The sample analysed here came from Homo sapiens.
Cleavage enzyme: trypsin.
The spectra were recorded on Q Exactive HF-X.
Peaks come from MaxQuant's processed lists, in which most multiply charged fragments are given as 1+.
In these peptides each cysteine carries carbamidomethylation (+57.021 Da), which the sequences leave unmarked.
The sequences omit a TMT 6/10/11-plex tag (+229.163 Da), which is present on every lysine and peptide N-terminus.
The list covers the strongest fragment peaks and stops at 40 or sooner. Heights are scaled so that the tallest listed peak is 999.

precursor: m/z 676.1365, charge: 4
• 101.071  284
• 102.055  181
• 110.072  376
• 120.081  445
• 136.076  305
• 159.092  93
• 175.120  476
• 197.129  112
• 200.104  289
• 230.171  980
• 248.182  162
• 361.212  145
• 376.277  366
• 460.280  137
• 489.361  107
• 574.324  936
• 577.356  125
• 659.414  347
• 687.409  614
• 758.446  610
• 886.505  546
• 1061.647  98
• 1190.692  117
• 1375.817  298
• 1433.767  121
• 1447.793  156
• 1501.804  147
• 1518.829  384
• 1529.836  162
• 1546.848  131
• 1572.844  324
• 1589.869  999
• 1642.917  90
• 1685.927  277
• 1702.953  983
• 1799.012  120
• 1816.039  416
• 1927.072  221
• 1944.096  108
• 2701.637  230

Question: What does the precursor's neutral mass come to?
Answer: Multiplying (m/z − 1.00728) by 4 gives a neutral mass of 2700.517 Da.

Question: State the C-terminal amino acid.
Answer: R (arginine).

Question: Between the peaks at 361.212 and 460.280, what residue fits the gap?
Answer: Gap: 99.068 | Match: valine (V) | Residue mass: 99.068

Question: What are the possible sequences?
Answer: MVGGIAQIIAAQEEMLRKER
Estimated probability: 0.99
Competing matches: none

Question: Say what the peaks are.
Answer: imm Q (101.071), imm E (102.055), y1 (175.120), int. AQ (200.104), intact tag (230.171), b1 (361.212), b2 (460.280), b4 (574.324), a5 (659.414), b5 (687.409), b6 (758.446), b7 (886.505), y6 (1061.647), y7 (1190.692), y9 (1447.793), y10-NH3 (1501.804), y10 (1518.829), y11-NH3 (1572.844), y11 (1589.869), y12-NH3 (1685.927), y12 (1702.953), y13-NH3 (1799.012), y13 (1816.039), y14-NH3 (1927.072), y14 (1944.096)

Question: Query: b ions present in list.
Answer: b1, b2, b4, b5, b6 and b7.

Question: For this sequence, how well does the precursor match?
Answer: The mass error is -0.6 ppm, as the calculated m/z is 676.1369.